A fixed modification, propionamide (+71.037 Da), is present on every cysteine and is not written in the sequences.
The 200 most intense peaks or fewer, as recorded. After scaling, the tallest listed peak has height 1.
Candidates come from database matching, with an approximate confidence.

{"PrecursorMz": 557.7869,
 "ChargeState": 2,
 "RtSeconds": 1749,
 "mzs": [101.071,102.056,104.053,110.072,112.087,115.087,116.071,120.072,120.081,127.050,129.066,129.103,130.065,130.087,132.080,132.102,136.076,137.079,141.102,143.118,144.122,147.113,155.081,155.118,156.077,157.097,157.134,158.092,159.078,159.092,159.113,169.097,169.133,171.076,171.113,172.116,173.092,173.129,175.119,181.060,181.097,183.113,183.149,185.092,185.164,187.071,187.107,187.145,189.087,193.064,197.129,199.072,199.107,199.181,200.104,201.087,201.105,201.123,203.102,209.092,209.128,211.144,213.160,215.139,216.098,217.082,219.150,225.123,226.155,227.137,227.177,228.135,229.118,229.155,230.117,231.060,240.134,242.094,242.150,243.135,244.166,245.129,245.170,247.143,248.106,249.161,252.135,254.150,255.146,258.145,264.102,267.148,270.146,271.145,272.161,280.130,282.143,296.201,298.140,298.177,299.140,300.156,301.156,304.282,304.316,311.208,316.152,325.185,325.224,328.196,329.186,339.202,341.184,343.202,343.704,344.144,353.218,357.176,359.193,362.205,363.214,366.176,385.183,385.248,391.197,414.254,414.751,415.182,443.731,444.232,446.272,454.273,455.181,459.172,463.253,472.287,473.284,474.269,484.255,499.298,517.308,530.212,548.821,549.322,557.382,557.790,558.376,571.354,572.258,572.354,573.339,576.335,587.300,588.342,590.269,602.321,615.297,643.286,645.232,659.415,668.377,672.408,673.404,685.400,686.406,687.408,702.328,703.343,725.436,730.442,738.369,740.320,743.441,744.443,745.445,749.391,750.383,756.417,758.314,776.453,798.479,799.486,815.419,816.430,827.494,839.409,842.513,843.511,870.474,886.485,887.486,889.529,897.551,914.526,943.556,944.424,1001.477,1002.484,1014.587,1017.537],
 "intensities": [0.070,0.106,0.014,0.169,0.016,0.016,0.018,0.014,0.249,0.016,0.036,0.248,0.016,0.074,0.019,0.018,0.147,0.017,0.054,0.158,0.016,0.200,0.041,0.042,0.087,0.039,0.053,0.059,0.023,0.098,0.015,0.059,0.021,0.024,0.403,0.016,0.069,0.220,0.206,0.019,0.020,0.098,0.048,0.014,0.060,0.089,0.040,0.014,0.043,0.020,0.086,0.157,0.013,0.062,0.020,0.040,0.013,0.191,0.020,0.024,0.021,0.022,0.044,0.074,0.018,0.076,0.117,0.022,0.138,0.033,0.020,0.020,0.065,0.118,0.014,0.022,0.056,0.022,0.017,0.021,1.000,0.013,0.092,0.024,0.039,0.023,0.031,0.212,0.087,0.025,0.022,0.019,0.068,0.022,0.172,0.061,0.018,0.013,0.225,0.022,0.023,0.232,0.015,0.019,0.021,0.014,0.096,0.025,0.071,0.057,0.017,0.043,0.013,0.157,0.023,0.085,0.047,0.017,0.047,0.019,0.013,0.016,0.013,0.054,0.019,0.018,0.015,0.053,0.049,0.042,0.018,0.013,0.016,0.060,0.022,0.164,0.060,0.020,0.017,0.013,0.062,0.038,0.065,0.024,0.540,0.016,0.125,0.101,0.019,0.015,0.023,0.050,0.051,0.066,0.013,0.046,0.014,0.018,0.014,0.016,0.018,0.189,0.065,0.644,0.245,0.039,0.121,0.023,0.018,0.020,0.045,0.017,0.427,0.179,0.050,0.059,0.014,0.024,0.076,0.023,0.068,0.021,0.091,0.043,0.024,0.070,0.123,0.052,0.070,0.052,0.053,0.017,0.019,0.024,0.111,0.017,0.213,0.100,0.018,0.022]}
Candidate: IGEIDDLDPK - almost certain
Modified residues: none; Chemical formula: C48H79N11O19; Intensity explained: 27%; Backbone bonds with an ion: 8 of 9; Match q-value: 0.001; Specificity: one end was not made by the enzyme; Residues the ladder does not order: D6-L7
Fragment annotation:
y1 147.11
y2 244.17
y3 359.19
y5 587.30
y6 702.33
y7 815.42
y9 1001.48
b2 171.11
b3 300.16
y1-H2O 129.10
y1-NH3 130.09
y2-H2O 226.16
y2-NH3 227.14
y3-H2O 341.18
b3-H2O 282.14
b7-H2O 738.37
a2 143.12
a3 272.16
internal-IDD 344.14
internal-GEID 415.18
internal-DDLD 459.17
immonium E 102.06
a2 13C 144.12
b2 13C 172.12
y2 13C 245.17
y9 13C 1002.48

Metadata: The proteins had been digested by trypsin. Acquired on Q Exactive.